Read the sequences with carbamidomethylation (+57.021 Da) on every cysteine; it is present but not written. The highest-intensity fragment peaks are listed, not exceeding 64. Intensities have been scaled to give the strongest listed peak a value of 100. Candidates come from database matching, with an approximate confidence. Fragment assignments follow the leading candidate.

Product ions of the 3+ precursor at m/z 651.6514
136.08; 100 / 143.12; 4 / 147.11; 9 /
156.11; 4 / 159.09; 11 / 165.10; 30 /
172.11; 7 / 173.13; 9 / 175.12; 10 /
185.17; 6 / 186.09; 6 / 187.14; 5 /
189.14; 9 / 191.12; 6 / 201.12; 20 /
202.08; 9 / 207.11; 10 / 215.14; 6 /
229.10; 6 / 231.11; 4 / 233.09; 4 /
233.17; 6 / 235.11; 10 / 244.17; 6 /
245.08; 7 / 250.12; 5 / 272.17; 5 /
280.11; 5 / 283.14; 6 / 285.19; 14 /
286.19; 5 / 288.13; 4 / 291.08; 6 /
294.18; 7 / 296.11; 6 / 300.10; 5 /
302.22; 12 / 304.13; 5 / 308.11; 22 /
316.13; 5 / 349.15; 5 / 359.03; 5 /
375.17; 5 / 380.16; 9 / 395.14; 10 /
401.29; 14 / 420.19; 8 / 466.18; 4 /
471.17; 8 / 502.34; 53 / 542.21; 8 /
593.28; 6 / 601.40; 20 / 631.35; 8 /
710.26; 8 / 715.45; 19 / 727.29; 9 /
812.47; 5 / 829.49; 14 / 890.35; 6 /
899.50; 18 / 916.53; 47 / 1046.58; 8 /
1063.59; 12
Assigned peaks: 189.14 (y1), 302.22 (y2), 401.29 (y3), 502.34 (y4), 601.40 (y5), 715.45 (y6), 829.49 (y7), 916.53 (y8), 1063.59 (y9), 308.11 (b2), 471.17 (b3), 542.21 (b4), 727.29 (b6), 890.35 (b7), 172.11 (y1-NH3), 285.19 (y2-NH3), 812.47 (y7-NH3), 899.50 (y8-NH3), 710.26 (b6-NH3), 280.11 (a2), 173.13 (internal VT-CO), 186.09 (internal AN), 201.12 (internal VT), 202.08 (internal SN), 207.11 (internal YA-CO), 229.10 (internal NN), 235.11 (internal YA), 316.13 (internal SNN), 349.15 (internal ANY), 395.14 (internal CYA), 420.19 (internal YAAN), 466.18 (internal CYAA), 136.08 (imm(Y))
Shortlist:
1) FCYAANYFSNNVTVIR(me) (fairly confident, 90%)
Mass error: +3.7 ppm | Explained intensity: 70% | Bonds covered: 13 of 15 | Observed mass: 1951.932 Da | Order taken from the database: F1-C2, A5-N6

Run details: The study covers Candidatus Kuenenia stuttgartensis and Candidatus Brocadia sapporoensis. Conditions of this sample: material: enrichment culture biomass. Enzyme used for proteolysis: trypsin. Note that the data were acquired on Q Exactive with HCD fragmentation.